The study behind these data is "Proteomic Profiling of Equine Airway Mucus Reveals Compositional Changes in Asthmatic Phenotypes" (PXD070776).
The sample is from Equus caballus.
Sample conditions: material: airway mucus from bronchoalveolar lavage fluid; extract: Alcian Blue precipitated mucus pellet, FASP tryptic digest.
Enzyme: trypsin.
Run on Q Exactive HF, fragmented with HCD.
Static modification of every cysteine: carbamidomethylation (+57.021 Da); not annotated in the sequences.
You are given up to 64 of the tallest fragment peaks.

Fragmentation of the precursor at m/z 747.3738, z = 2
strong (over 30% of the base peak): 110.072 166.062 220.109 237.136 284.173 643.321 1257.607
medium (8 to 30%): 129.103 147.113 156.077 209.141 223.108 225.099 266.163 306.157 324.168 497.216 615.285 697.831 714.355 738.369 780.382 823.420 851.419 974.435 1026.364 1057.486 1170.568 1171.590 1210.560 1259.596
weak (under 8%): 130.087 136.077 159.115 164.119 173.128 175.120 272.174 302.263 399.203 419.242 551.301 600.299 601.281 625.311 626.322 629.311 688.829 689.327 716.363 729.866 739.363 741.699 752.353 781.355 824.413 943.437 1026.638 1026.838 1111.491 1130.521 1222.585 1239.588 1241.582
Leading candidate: VHSINYHPFDHK
Confidence: secure, 99%
Close rivals: none
Modifications: none
Elemental formula: C69H96N20O18
Calculated mass: 1492.7211 Da
Intensity explained: 69%
Taxon: Equus caballus
Neutral mass: 1492.733 Da
Cleavage: one end was not made by the enzyme
Identified fragments: immonium H at 110.072, y1-H2O at 129.103, y1-NH3 at 130.087, immonium Y at 136.077, y1 at 147.113, a2 at 209.141, int(HS) at 225.099, b2 at 237.136, y2-H2O at 266.163, y2 at 284.173, b3-H2O at 306.157, b3 at 324.168, y3 at 399.203, b4-H2O at 419.242, int(HPFD) at 497.216, b5 at 551.301, y5-H2O at 625.311, y10++ at 629.311, y5 at 643.321, y11-H2O++ at 688.829, y11-NH3++ at 689.327, y11++ at 697.831, b6 at 714.355, p-H2O++ at 738.369, y6 at 780.382, a7 at 823.420, b7 at 851.419, y7 at 943.437, y8 at 1057.486, y9 at 1170.568, b10 at 1210.560, y10-H2O at 1239.588, y10 at 1257.607